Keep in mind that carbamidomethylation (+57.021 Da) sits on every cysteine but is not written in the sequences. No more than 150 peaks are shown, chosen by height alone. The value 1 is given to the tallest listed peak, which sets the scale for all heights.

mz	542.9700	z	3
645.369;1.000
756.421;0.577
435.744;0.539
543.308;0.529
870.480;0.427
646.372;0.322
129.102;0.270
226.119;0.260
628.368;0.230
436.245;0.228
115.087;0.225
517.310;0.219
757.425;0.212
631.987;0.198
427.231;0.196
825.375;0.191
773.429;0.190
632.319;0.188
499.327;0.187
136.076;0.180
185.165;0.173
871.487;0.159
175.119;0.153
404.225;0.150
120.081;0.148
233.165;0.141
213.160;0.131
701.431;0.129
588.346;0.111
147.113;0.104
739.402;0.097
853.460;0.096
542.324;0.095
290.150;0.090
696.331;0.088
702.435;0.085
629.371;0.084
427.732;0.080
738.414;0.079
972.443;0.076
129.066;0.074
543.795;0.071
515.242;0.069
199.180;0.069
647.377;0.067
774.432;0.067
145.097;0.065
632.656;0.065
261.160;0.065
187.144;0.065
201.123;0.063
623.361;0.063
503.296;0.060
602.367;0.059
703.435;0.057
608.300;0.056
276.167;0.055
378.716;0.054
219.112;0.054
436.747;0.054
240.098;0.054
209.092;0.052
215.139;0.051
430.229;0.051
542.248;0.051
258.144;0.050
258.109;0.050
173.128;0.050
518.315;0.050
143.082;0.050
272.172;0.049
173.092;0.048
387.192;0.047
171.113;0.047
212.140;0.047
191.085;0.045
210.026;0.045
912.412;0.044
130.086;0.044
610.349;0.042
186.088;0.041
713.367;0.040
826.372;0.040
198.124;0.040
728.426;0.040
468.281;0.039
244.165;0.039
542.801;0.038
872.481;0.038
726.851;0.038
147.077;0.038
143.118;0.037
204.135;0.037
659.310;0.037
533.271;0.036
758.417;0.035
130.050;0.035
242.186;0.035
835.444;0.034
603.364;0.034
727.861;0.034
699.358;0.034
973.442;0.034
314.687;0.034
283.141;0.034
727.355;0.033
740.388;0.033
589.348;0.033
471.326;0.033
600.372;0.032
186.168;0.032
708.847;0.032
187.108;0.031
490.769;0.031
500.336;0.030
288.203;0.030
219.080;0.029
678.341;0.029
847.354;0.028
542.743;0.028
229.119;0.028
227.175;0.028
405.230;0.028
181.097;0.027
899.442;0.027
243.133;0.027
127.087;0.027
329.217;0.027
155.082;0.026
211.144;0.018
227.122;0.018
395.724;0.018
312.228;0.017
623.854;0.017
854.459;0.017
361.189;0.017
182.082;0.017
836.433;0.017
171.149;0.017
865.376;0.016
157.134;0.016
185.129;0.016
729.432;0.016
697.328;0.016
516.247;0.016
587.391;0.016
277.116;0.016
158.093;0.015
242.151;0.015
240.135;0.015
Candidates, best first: {"KLSGLEQPQGALQTR via the M+1 peak": 0.90}
Modified residues: none
Formula: C69H120N22O23
Calculated monoisotopic mass: 1624.8897 Da
Explained intensity: 54%
Protein match: WD repeat-containing protein 74 (WDR74, Q6RFH5)
Residues: 359-373
Taxon: Homo sapiens
Neutral mass: 1625.888 Da (M+1 peak)
Annotation: 129.07 [internal GA], 143.12 [internal GL-CO], 157.13 [internal AL-CO], 158.09 [y1-NH3], 171.11 [internal GL], 173.13 [internal LS-CO], 175.12 [y1], 185.13 [internal AL], 186.09 [internal QG], 198.12 [internal QP-CO], 201.12 [internal LS], 215.14 [internal LE-CO], 226.12 [internal QP], 227.12 [internal QP 13C], 240.10 [internal EQ-H2O], 240.14 [internal LSG-H2O], 242.15 [internal LQ], 242.19 [b2], 243.13 [internal LE], 258.11 [internal EQ], 258.14 [internal LSG], 276.17 [y2], 283.14 [internal PQG], 314.69 [b6++], 329.22 [b3], 378.72 [b7++], 404.23 [y3], 405.23 [y3 13C], 427.23 [y8-NH3++], 427.73 [y8-NH3++ 13C], 435.74 [y8++], 436.25 [y8++ 13C], 436.75 [y8++ 13C2], 471.33 [a5], 490.77 [y9-H2O++], 499.33 [b5], 517.31 [y4], 518.32 [y4 13C], 588.35 [y5], 589.35 [y5 13C], 600.37 [a6], 628.37 [b6], 629.37 [b6 13C], 645.37 [y6], 646.37 [y6 13C], 647.38 [y6 13C2], 728.43 [a7], 729.43 [a7 13C], 738.41 [b7-H2O], 739.40 [b7-NH3], 756.42 [b7], 757.43 [b7 13C], 773.43 [y7], 774.43 [y7 13C], 853.46 [y8-NH3], 854.46 [y8-NH3 13C], 870.48 [y8], 871.49 [y8 13C]

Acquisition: The sample originates from Homo sapiens. Experimental condition: material: glioblastoma cell line cells. Fragmentation used: HCD.